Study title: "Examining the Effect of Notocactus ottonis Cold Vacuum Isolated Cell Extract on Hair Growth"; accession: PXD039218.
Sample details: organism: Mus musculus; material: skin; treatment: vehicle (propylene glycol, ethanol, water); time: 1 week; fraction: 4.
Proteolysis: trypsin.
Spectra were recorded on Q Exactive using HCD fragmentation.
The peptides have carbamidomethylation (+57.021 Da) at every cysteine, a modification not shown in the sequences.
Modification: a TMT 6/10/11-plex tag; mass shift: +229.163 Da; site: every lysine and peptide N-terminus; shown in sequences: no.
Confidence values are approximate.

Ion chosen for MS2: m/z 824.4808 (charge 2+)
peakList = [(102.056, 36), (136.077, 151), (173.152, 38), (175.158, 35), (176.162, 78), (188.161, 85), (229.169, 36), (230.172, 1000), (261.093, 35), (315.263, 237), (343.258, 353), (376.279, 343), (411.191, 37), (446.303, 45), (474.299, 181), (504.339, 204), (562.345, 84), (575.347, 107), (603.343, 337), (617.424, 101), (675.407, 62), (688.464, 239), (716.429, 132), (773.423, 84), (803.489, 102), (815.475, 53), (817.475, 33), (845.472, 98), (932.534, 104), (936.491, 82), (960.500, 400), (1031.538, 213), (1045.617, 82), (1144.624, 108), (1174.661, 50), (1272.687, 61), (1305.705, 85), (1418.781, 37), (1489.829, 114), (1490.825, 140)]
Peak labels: 376.279 y1; 504.339 y2; 617.424 y3; 688.464 y4; 803.489 y5; 932.534 y6; 1045.617 y7; 1174.661 y8; 1305.705 y9; 343.258 b1; 474.299 b2; 603.343 b3; 716.429 b4; 845.472 b5; 960.500 b6; 1031.538 b7; 1144.624 b8; 1272.687 b9; 315.263 a1; 446.303 a2; 575.347 a3; 817.475 a5; 815.475 parent-H2O++; 261.093 internal-ME; 102.056 immonium E; 230.172 intact tag
Best hit: LMELEDALQK, probability 0.99
Mods: only the fixed ones
Formula: C67[13C]8H128N14[15N]2O22S
Mass error: +9.2 ppm
Share of listed intensity explained: 82%
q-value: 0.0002